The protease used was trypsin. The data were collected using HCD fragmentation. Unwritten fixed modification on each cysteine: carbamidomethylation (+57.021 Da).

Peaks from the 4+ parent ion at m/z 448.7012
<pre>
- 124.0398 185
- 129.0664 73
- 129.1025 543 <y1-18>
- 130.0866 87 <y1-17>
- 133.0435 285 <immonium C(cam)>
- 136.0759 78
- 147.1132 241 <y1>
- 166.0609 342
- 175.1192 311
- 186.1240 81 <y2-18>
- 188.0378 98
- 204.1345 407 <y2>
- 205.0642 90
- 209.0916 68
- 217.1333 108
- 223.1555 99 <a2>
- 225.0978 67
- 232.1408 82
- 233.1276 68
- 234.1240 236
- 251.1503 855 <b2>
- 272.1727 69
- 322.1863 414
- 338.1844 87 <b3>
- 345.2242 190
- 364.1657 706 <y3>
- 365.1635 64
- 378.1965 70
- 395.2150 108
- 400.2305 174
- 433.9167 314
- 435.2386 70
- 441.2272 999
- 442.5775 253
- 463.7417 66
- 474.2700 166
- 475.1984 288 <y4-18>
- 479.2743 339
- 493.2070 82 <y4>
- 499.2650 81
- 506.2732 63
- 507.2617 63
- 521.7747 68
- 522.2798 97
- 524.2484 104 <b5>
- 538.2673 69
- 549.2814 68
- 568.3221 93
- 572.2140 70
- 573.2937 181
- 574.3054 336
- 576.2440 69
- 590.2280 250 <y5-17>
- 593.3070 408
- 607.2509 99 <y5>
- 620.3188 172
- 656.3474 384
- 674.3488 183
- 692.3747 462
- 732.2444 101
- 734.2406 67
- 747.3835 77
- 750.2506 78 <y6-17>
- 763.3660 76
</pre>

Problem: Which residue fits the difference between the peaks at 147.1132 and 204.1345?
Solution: The distance between the peaks is 57.0213, which fits the residue mass of glycine (G), 57.0215.

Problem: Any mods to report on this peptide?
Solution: No reportable modification.

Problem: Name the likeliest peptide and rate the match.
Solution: IHSGEKPFECNECGK - 0.99

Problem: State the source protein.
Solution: Zinc finger protein 12 (ZNF12, P17014), residues 626 to 640.